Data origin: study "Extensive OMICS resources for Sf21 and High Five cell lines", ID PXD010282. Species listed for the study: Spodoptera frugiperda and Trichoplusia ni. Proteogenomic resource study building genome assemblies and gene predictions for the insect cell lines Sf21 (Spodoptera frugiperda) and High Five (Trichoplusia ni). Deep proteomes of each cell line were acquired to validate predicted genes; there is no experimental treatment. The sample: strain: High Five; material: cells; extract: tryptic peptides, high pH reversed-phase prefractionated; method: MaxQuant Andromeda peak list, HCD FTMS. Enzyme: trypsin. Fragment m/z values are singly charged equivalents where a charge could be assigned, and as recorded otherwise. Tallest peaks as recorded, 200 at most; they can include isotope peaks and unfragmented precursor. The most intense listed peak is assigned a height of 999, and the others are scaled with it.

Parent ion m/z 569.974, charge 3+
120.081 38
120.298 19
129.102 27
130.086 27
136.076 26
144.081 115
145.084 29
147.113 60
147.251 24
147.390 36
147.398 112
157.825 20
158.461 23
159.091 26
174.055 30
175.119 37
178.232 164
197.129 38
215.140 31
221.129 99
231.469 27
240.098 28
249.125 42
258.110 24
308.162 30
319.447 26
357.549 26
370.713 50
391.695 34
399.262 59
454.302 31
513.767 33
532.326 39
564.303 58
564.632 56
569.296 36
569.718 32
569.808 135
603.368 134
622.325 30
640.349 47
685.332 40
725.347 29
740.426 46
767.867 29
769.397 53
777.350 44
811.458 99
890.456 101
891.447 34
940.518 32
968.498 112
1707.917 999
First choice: RQNQLEQAHAMLLR [0.99]
PTMs: none | Chemical formula: C71H122N26O21S | Backbone bonds with an ion: 7 of 13 | Neutral mass: 1706.900 Da | Stretches of unproven order: R1-L5, M11-L13
Fragment matches:
mz,ion
1707.917,precursor
603.368,y5
968.498,b8
811.458,y7
564.303,precursor-17^3
769.397,b6
370.713,y6^2
640.349,b5
740.426,y6
532.326,y4
175.119,y1